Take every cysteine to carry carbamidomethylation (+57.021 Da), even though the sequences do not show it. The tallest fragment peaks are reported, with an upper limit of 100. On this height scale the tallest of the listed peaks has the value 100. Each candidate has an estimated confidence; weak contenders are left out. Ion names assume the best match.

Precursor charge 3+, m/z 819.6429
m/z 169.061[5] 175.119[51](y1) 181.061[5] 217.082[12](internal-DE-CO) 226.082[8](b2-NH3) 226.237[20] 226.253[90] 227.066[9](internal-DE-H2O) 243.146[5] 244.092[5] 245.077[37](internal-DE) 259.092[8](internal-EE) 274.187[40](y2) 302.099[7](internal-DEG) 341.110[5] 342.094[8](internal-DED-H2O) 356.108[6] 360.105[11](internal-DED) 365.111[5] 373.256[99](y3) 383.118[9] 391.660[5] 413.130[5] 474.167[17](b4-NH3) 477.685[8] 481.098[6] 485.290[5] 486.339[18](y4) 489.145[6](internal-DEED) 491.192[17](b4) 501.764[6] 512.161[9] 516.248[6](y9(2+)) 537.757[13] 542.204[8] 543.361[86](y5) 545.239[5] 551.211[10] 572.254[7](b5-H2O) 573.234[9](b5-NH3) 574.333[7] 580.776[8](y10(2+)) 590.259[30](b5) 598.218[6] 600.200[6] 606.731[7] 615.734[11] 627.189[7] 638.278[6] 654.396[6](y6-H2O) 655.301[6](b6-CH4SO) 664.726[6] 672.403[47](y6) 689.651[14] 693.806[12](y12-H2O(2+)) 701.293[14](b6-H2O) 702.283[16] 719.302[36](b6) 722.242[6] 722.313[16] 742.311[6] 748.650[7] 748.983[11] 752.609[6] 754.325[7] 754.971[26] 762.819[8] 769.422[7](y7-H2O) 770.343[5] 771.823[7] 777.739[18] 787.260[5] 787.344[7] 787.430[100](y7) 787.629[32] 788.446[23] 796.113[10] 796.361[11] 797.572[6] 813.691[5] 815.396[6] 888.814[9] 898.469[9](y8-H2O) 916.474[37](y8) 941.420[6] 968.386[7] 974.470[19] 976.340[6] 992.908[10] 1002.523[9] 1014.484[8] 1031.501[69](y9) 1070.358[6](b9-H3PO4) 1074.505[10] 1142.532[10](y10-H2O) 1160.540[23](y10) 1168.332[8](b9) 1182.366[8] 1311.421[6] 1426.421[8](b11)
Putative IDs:
1) QNTM(+15.99)VES(+79.97)S(+79.97)DEEDEDEGIVVR (confident)
Mods: oxidation on M4, phosphorylation on S7 and phosphorylation on S8
Error: +3.8 ppm
Intensity explained: 58%
Cleavages seen: 14 of 19
Organism: Arabidopsis thaliana
Order not shown by the fragments: Q1-M4, S7-D9

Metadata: Biological source: Arabidopsis thaliana. Sample conditions: strain: Col-0; genotype: wild type; material: root; treatment: abscisic acid (ABA); dose: 50 µM; time: 0 min; extract: phosphopeptide enrichment (HAMMOC). Protein cleavage by trypsin. Recorded with HCD fragmentation (instrument: Q Exactive).